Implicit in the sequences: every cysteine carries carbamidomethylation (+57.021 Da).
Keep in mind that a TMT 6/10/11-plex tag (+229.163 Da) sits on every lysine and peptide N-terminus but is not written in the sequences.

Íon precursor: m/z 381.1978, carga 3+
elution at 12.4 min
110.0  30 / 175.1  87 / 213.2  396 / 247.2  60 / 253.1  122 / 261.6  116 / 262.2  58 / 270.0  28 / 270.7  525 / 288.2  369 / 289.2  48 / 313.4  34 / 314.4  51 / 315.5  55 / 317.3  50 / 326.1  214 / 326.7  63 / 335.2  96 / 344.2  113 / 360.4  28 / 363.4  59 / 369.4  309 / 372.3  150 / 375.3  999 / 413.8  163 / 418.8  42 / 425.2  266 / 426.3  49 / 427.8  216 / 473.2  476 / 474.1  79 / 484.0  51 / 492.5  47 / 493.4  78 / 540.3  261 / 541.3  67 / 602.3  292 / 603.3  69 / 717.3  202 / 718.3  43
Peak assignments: 175.1 [y1 +R], 288.2 [y2 +L], 425.2 [y3 +H], 213.2 [y3^2], 540.3 [y4 +D], 270.7 [y4^2], 335.2 [y5^2 +E], 344.2 [b1 +N], 473.2 [b2 +E], 602.3 [b3 +E], 717.3 [b4 +D], 427.8 [b5^2 +H], 326.1 [y5-H2O^2], 418.8 [b5-H2O^2], 375.3 [prec-H2O^3], 110.0 [Imm-H], 426.3 [y3 13C], 474.1 [b2 13C], 541.3 [y4 13C], 603.3 [b3 13C], 718.3 [b4 13C]
ID: NEEDHLR (0.99)
Monoisotopic mass: 1140.5726 Da
Error: -0.9 ppm
Matched intensity: 76%
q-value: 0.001
Cleavage: one end was not made by the enzyme
Order taken from the database: none

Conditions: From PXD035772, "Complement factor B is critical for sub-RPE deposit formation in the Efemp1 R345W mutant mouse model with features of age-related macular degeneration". Species: Mus musculus. Protein digestion was performed with trypsin. Run on Orbitrap Fusion Lumos, fragmented with CID. Low-resolution MS/MS; allow 0.5 m/z on fragment masses.